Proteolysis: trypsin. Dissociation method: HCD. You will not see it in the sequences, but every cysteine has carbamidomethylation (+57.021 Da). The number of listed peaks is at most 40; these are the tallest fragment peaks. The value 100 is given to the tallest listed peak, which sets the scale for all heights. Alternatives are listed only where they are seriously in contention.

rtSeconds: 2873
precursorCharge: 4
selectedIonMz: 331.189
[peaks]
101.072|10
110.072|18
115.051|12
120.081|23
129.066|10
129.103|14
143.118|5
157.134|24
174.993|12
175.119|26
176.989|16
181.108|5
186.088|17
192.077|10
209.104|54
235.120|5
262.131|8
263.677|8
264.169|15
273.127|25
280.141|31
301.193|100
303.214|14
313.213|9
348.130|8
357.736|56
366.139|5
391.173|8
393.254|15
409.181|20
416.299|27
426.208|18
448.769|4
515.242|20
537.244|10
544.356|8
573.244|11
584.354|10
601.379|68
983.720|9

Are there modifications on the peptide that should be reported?
No, nothing to report.

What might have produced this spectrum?
AHAEQAIGQLKR
Confidence: 0.99

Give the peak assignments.
imm(Q)	101.072
imm(H)	110.072
y1	175.119
a2	181.108
internal GQ	186.088
b2	209.104
b3-H2O	262.131
y4-NH3++	264.169
b3	280.141
y5++	301.193
y2	303.214
y6++	357.736
b4-H2O	391.173
y7++	393.254
b4	409.181
y3	416.299
y8-NH3++	448.769
b5	537.244
y4	544.356
y5-NH3	584.354
y5	601.379